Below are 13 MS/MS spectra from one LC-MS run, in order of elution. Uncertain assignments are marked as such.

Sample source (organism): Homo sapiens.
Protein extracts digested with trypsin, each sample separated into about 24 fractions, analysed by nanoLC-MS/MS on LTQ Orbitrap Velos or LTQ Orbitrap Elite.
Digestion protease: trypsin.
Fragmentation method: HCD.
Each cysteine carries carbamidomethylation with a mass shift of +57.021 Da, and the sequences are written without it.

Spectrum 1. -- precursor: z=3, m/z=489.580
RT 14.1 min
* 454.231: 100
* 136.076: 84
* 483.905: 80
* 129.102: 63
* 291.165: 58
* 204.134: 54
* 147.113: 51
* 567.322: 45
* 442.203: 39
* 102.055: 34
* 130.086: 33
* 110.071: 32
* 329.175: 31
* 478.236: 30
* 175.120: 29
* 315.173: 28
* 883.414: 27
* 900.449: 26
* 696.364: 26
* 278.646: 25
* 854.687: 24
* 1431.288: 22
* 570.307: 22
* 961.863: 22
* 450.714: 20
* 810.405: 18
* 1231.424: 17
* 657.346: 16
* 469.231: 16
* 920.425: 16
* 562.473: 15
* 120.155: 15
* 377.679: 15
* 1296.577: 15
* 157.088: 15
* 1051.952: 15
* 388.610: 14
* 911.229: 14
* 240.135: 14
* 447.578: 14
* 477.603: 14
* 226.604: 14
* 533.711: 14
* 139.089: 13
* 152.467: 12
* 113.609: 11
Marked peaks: 102.06 [immonium E], 129.10 [y1-H2O], 130.09 [y1-NH3], 136.08 [immonium Y], 147.11 [y1], 204.13 [y2], 278.65 [b4^2+], 291.17 [y3], 329.18 [b5^2+], 377.68 [b6-NH3^2+], 442.20 [b7-NH3^2+], 450.71 [b7^2+], 454.23 [y4], 483.91 [parent-NH3^3+], 567.32 [y5], 696.36 [y6], 810.41 [y7]
Putative IDs:
- [Acetyl]-KRDNTNEIYSGK, 99%
Formula: C61H99N19O23; Intensity explained: 59%; Cleavages seen: 8 of 11; Organism: Homo sapiens; Order not fixed by the main ion series: K1-N4

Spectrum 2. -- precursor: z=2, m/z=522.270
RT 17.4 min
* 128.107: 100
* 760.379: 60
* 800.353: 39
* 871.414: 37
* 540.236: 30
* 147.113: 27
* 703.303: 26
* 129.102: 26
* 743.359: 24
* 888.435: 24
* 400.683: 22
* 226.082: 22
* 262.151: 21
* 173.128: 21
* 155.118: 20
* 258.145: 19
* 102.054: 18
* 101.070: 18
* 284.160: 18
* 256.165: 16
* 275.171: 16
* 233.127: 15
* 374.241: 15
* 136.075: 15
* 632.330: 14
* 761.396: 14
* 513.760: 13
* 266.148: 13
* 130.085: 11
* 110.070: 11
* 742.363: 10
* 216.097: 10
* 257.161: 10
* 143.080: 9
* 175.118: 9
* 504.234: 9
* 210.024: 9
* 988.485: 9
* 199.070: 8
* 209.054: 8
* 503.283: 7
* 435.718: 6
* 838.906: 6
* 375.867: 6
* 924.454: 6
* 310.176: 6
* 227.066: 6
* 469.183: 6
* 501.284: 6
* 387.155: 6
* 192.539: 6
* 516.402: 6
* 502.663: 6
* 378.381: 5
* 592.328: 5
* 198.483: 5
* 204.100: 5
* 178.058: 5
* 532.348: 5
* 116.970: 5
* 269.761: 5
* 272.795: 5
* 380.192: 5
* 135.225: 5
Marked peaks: 101.07 [immonium Q], 102.05 [immonium E], 128.11 [a1], 129.10 [y1-H2O], 130.09 [y1-NH3], 147.11 [y1], 256.17 [a2], 257.16 [y2-H2O], 258.15 [y2-NH3], 266.15 [b2-H2O], 275.17 [y2], 284.16 [b2], 374.24 [y3], 435.72 [y7-H2O^2+], 503.28 [y4], 513.76 [parent-NH3^2+], 632.33 [y5], 742.36 [y6-H2O], 743.36 [y6-NH3], 760.38 [y6], 871.41 [y7-NH3], 888.44 [y7]
Putative IDs:
- [Acetyl]-LQQEEVQK, 99%
Formula: C44H74N12O17; Intensity explained: 53%; Cleavages seen: 7 of 7; Organism: Homo sapiens; Order not fixed by the main ion series: none

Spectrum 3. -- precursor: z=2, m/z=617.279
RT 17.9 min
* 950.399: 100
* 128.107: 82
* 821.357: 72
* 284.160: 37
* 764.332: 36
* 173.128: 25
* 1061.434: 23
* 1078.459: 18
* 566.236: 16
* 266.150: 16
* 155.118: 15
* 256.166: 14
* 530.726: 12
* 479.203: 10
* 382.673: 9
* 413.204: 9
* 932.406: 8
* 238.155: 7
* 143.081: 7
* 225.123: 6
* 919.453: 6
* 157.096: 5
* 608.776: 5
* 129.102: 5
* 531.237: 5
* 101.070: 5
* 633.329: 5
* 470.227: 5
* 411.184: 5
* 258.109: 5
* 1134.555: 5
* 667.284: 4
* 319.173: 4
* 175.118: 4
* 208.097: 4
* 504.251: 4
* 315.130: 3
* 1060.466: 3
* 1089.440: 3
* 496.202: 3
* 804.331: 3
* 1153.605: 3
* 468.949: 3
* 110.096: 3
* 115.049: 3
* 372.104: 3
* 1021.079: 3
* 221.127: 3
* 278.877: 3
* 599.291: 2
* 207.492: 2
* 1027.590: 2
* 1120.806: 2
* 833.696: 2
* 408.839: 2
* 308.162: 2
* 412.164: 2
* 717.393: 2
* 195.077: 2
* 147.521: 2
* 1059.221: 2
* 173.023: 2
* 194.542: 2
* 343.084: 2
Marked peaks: 101.07 [immonium Q], 128.11 [a1], 175.12 [y1], 256.17 [a2], 258.11 [int QE], 266.15 [b2-H2O], 284.16 [b2], 315.13 [int QEG], 319.17 [y3], 382.67 [y7^2+], 411.18 [y8^2+], 413.20 [b3], 470.23 [b4], 479.20 [y4], 530.73 [y10-H2O^2+], 566.24 [y5], 667.28 [y6], 764.33 [y7], 804.33 [y8-NH3], 821.36 [y8], 950.40 [y9], 1061.43 [y10-NH3], 1078.46 [y10]
Putative IDs:
- [Acetyl]-LQEGPTSCSGR, 99%
Formula: C48H80N16O20S; Intensity explained: 74%; Cleavages seen: 9 of 10; Organism: Homo sapiens; Order not fixed by the main ion series: S9-G10

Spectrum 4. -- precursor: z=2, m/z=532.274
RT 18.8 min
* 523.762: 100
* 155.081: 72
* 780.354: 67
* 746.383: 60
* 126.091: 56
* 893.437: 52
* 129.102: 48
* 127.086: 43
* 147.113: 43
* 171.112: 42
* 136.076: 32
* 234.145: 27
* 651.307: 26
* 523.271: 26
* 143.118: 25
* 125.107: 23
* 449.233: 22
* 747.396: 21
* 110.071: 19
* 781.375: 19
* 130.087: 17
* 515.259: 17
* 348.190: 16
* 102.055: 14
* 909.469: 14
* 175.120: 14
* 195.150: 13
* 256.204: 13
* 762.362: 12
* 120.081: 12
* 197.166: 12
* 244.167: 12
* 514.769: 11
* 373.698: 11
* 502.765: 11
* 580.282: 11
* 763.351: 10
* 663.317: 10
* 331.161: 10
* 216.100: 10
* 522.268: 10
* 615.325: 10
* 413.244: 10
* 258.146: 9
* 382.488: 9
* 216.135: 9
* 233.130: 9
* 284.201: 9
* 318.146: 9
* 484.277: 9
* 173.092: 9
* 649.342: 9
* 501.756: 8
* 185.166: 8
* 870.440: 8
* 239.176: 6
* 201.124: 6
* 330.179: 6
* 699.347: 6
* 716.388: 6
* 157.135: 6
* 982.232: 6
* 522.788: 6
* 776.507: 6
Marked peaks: 102.06 [immonium E], 129.10 [y1-H2O], 130.09 [y1-NH3], 143.12 [a1], 147.11 [y1], 171.11 [b1], 216.10 [int TN], 216.14 [y2-H2O], 234.15 [y2], 256.20 [a2], 284.20 [b2], 330.18 [y3-H2O], 331.16 [y3-NH3], 348.19 [y3], 413.24 [b3], 449.23 [y4], 484.28 [b4], 523.27 [parent-H2O^2+], 523.76 [parent-NH3^2+], 580.28 [y5], 615.33 [b5], 651.31 [y6], 699.35 [b6-NH3], 780.35 [y7], 893.44 [y8]
Putative IDs:
- [Acetyl]-KLEAMTNSK, 99%
Formula: C44H78N12O16S; Intensity explained: 50%; Cleavages seen: 8 of 8; Organism: Homo sapiens; Order not fixed by the main ion series: none

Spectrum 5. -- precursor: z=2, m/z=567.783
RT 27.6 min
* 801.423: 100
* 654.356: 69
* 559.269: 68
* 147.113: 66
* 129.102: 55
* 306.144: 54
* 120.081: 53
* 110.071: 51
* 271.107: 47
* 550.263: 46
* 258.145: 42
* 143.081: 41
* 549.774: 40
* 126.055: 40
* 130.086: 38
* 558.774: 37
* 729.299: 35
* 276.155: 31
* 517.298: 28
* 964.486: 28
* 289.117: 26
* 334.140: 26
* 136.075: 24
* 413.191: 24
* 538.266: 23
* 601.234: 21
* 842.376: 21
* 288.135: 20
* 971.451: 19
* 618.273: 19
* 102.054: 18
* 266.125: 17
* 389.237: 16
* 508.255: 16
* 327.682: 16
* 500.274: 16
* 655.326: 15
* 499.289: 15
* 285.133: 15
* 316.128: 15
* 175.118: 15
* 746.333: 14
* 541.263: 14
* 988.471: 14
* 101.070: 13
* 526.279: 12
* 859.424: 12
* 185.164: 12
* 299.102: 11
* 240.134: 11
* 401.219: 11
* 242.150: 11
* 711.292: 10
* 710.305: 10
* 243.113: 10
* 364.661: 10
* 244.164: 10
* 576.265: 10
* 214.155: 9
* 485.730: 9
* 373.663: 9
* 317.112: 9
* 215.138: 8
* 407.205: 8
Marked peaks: 101.07 [immonium Q], 102.05 [immonium E], 110.07 [immonium H], 120.08 [immonium F], 129.10 [y1-H2O], 130.09 [y1-NH3], 136.08 [immonium Y], 143.08 [a1], 147.11 [y1], 214.16 [int QL-CO], 242.15 [int QL], 258.15 [y2-H2O], 266.13 [int HQ], 276.16 [y2], 285.13 [int FH], 306.14 [a2], 316.13 [b2-H2O], 317.11 [b2-NH3], 327.68 [y5^2+], 334.14 [b2], 364.66 [b5-H2O^2+], 373.66 [b5^2+], 389.24 [y3], 401.22 [y6^2+], 413.19 [int FHQ], 485.73 [b7-H2O^2+], 499.29 [y4-H2O], 500.27 [y4-NH3], 508.26 [int HQLE], 517.30 [y4], 526.28 [int FHQL], 558.77 [parent-H2O^2+], 559.27 [parent-NH3^2+], 601.23 [b4-NH3], 618.27 [b4], 654.36 [y5], 729.30 [b5-NH3], 746.33 [b5], 801.42 [y6], 842.38 [b6-NH3], 859.42 [b6], 964.49 [y7]
Putative IDs:
- [Acetyl]-QYFHQLEK, 99%
Formula: C53H75N13O15; Intensity explained: 74%; Cleavages seen: 7 of 7; Organism: Homo sapiens; Order not fixed by the main ion series: none

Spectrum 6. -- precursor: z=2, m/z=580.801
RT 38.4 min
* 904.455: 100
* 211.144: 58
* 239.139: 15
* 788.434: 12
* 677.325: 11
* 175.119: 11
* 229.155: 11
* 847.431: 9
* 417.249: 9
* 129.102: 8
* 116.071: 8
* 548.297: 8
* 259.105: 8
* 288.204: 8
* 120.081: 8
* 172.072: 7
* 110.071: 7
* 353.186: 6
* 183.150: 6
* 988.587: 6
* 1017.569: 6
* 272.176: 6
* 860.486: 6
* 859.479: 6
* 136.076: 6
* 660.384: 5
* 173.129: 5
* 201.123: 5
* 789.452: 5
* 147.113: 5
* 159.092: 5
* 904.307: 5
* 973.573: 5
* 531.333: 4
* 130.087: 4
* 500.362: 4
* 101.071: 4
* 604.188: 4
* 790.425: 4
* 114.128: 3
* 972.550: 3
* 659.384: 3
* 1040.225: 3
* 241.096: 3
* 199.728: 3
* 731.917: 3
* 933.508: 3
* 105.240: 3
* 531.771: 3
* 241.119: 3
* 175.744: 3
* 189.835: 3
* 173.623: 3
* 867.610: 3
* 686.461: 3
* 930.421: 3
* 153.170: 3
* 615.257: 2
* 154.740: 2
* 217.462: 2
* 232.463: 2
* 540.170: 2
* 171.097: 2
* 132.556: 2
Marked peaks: 116.07 [a1], 175.12 [y1], 229.16 [a2], 239.14 [b2-H2O], 288.20 [y2], 353.19 [b4-H2O], 417.25 [y3], 548.30 [y4], 677.33 [y5], 790.43 [y6], 847.43 [y7], 904.46 [y8]
Putative IDs:
- [Acetyl]-TLGGLEMELR, 99%
Formula: C49H85N13O17S; Intensity explained: 42%; Cleavages seen: 8 of 9; Organism: Homo sapiens; Order not fixed by the main ion series: T1-L2

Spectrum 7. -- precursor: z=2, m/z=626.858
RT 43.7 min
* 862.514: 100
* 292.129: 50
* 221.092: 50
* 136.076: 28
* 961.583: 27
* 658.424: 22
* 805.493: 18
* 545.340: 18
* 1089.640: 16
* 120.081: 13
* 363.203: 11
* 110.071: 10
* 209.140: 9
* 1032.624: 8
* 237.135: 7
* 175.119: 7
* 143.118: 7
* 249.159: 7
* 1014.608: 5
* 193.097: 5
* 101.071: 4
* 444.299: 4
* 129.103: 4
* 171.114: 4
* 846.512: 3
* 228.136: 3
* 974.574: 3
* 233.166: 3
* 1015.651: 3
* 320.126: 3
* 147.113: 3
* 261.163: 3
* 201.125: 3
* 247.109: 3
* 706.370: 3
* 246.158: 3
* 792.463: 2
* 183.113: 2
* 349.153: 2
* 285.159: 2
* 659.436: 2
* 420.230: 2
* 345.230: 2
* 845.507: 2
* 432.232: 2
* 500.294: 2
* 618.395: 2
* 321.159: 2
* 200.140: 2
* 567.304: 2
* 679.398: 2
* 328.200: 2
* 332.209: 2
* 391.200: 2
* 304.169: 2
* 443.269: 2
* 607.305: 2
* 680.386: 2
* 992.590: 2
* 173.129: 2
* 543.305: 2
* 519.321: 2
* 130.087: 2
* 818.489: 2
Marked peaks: 120.08 [immonium F], 136.08 [immonium Y], 143.12 [int AV-CO], 171.11 [int AV], 173.13 [int TV-CO], 175.12 [y1], 183.11 [int TV-H2O], 193.10 [a2], 201.13 [int TV], 221.09 [b2], 228.14 [int GAV], 246.16 [y2], 292.13 [b3], 328.20 [y3-NH3], 363.20 [a4], 391.20 [b4], 545.34 [y5], 658.42 [y6], 805.49 [y7], 862.51 [y8], 961.58 [y9], 1014.61 [y10-H2O], 1032.62 [y10], 1089.64 [y11]
Putative IDs:
- YGAVGFITVVAR, 99%
Formula: C59H93N15O15; Intensity explained: 77%; Cleavages seen: 9 of 11; Organism: Homo sapiens; Order not fixed by the main ion series: T8-V10

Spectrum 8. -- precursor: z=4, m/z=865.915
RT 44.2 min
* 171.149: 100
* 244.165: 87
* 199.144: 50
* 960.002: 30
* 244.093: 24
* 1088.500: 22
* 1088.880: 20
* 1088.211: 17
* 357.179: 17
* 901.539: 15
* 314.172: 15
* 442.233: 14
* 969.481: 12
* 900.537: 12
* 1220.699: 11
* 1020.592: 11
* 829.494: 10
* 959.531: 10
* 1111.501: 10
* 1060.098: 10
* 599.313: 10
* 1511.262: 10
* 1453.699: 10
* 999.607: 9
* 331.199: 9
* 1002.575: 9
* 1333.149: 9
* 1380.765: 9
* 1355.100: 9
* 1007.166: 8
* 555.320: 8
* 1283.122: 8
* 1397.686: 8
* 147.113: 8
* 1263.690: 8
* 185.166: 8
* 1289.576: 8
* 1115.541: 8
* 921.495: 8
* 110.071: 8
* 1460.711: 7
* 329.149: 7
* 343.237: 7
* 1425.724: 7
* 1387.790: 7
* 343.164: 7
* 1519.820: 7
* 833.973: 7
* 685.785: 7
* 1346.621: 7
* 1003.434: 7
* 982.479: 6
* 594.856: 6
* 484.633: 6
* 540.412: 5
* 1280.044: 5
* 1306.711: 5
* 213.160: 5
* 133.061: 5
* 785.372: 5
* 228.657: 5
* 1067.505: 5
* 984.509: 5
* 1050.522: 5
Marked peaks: 110.07 [immonium H], 147.11 [y1], 171.15 [a2], 185.17 [int LV-CO], 199.14 [b2], 213.16 [int LV], 244.09 [int DQ], 244.17 [y2], 314.17 [b3], 343.16 [int VDQ], 343.24 [y3], 357.18 [int DQI], 442.23 [b4], 555.32 [b5], 901.54 [y8], 969.48 [y25^3+], 1002.58 [y9], 1007.17 [y26^3+], 1425.72 [y12], 1453.70 [y25^2+]
Putative IDs:
- VVDQILEGEIHM[Oxidation]GGQEHFYMETQSMLVVPK, 75%
- VVDQILEGEIHMGGQEHFYM[Oxidation]ETQSMLVVPK, 15%
Localization is not certain.
Organism: Homo sapiens

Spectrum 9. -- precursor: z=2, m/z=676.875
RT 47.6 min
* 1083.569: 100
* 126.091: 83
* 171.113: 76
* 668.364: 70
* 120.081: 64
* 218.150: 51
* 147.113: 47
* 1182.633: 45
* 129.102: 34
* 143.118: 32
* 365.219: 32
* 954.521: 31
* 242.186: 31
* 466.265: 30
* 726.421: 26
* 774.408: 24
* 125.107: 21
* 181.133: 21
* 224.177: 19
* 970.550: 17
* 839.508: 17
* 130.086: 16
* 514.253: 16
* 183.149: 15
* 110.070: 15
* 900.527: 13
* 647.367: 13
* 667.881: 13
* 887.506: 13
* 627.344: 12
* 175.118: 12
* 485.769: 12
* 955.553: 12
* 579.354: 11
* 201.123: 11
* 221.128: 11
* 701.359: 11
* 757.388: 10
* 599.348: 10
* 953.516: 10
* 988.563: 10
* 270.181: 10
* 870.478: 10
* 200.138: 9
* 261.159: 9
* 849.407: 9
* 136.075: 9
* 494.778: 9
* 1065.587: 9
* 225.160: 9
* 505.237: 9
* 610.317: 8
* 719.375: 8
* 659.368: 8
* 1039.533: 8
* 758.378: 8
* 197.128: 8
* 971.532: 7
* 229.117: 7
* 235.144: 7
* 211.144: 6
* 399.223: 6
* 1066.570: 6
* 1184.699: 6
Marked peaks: 120.08 [immonium F], 129.10 [y1-H2O], 130.09 [y1-NH3], 143.12 [a1], 147.11 [y1], 171.11 [b1], 200.14 [y2-H2O], 201.12 [y2-NH3], 218.15 [y2], 229.12 [int VE], 242.19 [a2], 261.16 [int LF], 270.18 [b2], 365.22 [y3], 399.22 [b3], 466.27 [y4], 485.77 [b8-H2O^2+], 494.78 [b8^2+], 514.25 [b4], 579.35 [y5], 610.32 [b5-NH3], 627.34 [b5], 667.88 [parent-H2O^2+], 668.36 [parent-NH3^2+], 726.42 [y6], 757.39 [b6-NH3], 774.41 [b6], 839.51 [y7], 870.48 [b7-NH3], 954.52 [y8], 1083.57 [y9], 1182.63 [y10]
Putative IDs:
- [Acetyl]-KVEDLFLTFAK, 99%
Formula: C65H101N13O18; Intensity explained: 68%; Cleavages seen: 10 of 10; Organism: Homo sapiens; Order not fixed by the main ion series: none

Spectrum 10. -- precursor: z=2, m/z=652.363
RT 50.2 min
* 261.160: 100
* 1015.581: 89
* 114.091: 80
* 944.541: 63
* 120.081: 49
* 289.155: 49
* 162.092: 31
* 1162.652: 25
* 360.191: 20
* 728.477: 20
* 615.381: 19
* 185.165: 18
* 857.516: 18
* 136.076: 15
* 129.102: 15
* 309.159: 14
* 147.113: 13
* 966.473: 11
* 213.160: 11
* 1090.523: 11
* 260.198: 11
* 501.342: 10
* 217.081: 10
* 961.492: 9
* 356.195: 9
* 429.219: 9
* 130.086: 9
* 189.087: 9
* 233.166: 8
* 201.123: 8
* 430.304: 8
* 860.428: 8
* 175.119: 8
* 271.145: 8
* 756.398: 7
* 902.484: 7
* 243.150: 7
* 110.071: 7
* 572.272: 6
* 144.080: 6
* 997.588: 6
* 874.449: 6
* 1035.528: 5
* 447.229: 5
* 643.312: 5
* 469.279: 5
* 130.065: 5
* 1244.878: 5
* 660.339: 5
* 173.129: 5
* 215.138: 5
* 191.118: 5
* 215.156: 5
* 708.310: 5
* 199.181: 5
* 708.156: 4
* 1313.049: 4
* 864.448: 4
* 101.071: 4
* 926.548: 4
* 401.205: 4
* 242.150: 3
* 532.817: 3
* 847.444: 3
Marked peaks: 114.09 [a1], 120.08 [immonium F], 129.10 [y1-H2O], 130.09 [y1-NH3], 147.11 [y1], 189.09 [int SE-CO], 217.08 [int SE], 242.15 [int AGI], 260.20 [y2], 261.16 [a2], 271.15 [b2-H2O], 289.16 [b2], 356.20 [int LNAG], 360.19 [b3], 401.21 [int ASEL], 429.22 [b4-H2O], 430.30 [y4], 447.23 [b4], 501.34 [y5], 615.38 [y6], 728.48 [y7], 857.52 [y8], 944.54 [y9], 1015.58 [y10], 1162.65 [y11]
Putative IDs:
- [Acetyl]-VFASELNAGIIK, 99%
Formula: C60H98N14O18; Intensity explained: 69%; Cleavages seen: 10 of 11; Organism: Homo sapiens; Order not fixed by the main ion series: G9-I10

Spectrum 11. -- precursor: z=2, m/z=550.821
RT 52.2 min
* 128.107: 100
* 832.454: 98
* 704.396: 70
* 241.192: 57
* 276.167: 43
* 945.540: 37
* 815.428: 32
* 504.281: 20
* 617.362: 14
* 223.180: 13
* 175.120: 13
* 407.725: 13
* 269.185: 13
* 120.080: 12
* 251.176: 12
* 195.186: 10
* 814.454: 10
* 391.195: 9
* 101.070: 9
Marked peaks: 101.07 [immonium Q], 128.11 [a1], 175.12 [y1], 241.19 [a2], 251.18 [b2-H2O], 269.19 [b2], 276.17 [y2], 391.20 [y3], 407.73 [y7-H2O^2+], 504.28 [y4], 617.36 [y5], 704.40 [y6], 815.43 [y7-NH3], 832.45 [y7], 945.54 [y8]
Putative IDs:
- [Acetyl]-LLQSLLDTR, 99%
Formula: C48H85N13O16; Intensity explained: 92%; Cleavages seen: 8 of 8; Organism: Homo sapiens; Order not fixed by the main ion series: none

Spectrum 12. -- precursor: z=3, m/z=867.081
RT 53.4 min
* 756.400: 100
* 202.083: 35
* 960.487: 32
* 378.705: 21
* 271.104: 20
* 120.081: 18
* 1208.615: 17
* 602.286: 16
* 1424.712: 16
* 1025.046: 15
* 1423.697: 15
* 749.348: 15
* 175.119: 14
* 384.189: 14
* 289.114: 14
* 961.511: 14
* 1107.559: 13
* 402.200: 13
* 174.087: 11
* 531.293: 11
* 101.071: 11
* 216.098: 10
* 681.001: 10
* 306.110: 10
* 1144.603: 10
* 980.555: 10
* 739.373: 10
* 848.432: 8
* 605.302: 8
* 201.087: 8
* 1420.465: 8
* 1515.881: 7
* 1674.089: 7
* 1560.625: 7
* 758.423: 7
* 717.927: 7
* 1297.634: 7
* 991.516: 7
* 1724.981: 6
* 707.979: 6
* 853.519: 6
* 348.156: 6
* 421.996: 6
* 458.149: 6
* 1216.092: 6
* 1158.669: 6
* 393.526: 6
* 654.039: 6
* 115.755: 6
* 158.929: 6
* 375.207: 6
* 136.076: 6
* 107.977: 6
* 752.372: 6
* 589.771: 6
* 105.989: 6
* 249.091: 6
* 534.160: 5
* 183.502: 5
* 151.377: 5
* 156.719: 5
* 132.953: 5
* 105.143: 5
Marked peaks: 101.07 [immonium Q], 120.08 [immonium F], 174.09 [a2], 175.12 [y1], 201.09 [int AE], 202.08 [b2], 216.10 [int QS], 249.09 [int TM[Oxidation]], 271.10 [b3-H2O], 289.11 [b3], 306.11 [int TM[Oxidation]G], 348.16 [int AEF], 378.71 [y6^2+], 384.19 [b4-H2O], 402.20 [b4], 531.29 [y4], 602.29 [b6], 739.37 [y6-NH3], 749.35 [b7], 756.40 [y6], 848.43 [b8], 960.49 [y8]
Putative IDs:
- NSSLAEFVQSLSQTM[Oxidation]GFPQDQIR, 90%
Formula: C111H175N31O39S; Intensity explained: 56%; Cleavages seen: 10 of 22; Organism: Homo sapiens; Order not fixed by the main ion series: N1-S2, A5-E6, Q9-M15, G16-F17, P18-Q19, D20-I22

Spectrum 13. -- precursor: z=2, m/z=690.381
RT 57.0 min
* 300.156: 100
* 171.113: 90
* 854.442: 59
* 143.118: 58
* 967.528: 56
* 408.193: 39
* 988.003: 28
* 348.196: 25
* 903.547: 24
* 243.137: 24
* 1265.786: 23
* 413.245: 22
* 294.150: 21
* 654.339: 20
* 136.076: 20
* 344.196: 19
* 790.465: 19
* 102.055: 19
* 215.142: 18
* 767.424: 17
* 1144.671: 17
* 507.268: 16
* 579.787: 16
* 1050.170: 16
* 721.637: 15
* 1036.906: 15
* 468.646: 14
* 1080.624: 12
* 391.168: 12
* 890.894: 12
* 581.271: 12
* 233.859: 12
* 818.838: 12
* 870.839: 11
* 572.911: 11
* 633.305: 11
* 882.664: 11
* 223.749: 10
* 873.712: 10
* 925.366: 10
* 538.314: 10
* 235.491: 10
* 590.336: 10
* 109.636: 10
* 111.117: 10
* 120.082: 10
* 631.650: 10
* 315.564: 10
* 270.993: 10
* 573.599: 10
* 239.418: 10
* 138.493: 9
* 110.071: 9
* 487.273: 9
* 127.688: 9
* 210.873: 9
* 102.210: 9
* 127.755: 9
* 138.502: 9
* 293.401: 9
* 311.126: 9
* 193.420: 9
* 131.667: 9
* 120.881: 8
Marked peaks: 102.06 [immonium E], 120.08 [immonium F], 143.12 [a2], 171.11 [b2], 215.14 [int LE-CO], 243.14 [int LE], 294.15 [y2], 300.16 [b3], 344.20 [y3-CH4SO], 348.20 [int SLF], 391.17 [y3-NH3], 408.19 [y3], 413.25 [b4], 507.27 [y4], 590.34 [y5-CH4SO], 654.34 [y5], 767.42 [y6], 854.44 [y7], 967.53 [y8], 1080.62 [y9]
Putative IDs:
- GLEILSLFVNM[Oxidation]K, 99%
Formula: C63H106N14O18S; Intensity explained: 55%; Cleavages seen: 9 of 11; Organism: Homo sapiens; Order not fixed by the main ion series: G1-L2, M11-K12